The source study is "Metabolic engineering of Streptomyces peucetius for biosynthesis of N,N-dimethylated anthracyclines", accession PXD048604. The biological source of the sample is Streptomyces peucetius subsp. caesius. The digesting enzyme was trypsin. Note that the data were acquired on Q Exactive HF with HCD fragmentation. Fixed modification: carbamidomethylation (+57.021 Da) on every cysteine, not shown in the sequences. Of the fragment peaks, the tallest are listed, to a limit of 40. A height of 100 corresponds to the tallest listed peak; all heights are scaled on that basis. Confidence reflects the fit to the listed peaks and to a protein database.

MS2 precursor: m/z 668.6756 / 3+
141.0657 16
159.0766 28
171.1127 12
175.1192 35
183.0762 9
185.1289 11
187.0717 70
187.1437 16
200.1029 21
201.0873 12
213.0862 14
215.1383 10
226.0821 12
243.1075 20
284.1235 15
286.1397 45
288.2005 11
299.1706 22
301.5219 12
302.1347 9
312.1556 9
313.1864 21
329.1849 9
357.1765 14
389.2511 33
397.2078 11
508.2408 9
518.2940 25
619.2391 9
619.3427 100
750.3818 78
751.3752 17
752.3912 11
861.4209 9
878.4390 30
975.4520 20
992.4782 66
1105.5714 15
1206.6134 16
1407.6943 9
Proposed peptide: GEVAQLAETINQMTETLR
Estimated probability: 99%
Other candidates: nothing close
Modified residues: none | Formula: C83H142N24O31S | Share of listed intensity explained: 86% | Protein match: histidine kinase (OGH68_27195, A0ABY6IFS0) | Protein positions: 347-364 | Taxon: Streptomyces peucetius
Fragment assignments:
mz,ion
159.0766,a2
171.1127,internal VA
175.1192,y1
183.0762,internal AE-H2O
185.1289,internal LA
187.0717,b2
187.1437,internal TI-CO
200.1029,internal AQ
201.0873,internal AE
215.1383,internal TI
243.1075,internal NQ
284.1235,internal AET-H2O
286.1397,b3
288.2005,y2
299.1706,internal VAQ
302.1347,internal AET
313.1864,internal AQL
329.1849,a4
357.1765,b4
389.2511,y3
518.2940,y4
619.3427,y5
750.3818,y6
861.4209,y7-NH3
878.4390,y7
975.4520,y8-NH3
992.4782,y8
1105.5714,y9
1206.6134,y10